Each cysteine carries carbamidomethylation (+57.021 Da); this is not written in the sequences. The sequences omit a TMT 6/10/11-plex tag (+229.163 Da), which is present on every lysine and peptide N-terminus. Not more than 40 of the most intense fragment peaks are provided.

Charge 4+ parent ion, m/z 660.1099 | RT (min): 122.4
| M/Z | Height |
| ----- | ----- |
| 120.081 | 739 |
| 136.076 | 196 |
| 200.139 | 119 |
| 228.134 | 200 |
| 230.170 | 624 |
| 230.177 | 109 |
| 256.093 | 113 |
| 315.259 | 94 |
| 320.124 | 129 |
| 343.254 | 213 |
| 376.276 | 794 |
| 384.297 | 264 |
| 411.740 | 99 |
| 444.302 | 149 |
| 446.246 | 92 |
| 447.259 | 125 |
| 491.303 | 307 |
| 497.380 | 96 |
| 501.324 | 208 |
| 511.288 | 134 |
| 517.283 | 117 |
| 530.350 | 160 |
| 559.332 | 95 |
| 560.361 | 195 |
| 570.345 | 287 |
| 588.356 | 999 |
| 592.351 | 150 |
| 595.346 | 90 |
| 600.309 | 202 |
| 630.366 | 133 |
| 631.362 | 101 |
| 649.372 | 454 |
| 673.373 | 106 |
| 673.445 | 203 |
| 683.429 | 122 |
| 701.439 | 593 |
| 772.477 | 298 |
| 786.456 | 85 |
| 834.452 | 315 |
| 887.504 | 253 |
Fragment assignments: [(120.081, "imm(F)"), (200.139, "internal IN-CO"), (228.134, "internal IN"), (230.170, "whole tag"), (315.259, "a(1)"), (320.124, "internal DGF"), (343.254, "b(1)"), (376.276, "y(1)"), (444.302, "b(2)"), (491.303, "y(2)"), (501.324, "b(3)"), (560.361, "a(4)"), (570.345, "b(4)-H2O"), (588.356, "b(4)"), (592.351, "y(3)"), (631.362, "y(4)-H2O"), (649.372, "y(4)"), (673.445, "a(5)"), (683.429, "b(5)-H2O"), (701.439, "b(5)"), (772.477, "b(6)"), (834.452, "y(6)"), (887.504, "b(7)")]
Putative peptide: ITGSIADGTDGFVINLGQGTDK (confidence 0.99)
Modifications: only the fixed ones | Calculated monoisotopic mass: 2636.4063 Da | Intensity explained: 77% | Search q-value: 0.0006 | Source protein: Galectin-2 (LGALS2, P05162) | Residues: 20-41 | Organism: Homo sapiens | Precursor neutral mass: 2636.410 Da | Stretches of unproven order: G8-L16, G17-Q18

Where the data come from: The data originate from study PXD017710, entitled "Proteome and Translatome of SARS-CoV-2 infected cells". Organism of origin: Homo sapiens. Recorded for this sample: run type: fraction series; material: cells; fraction: 5. The proteins underwent trypsin digestion. The instrument in this experiment was Q Exactive HF; ions were fragmented by HCD.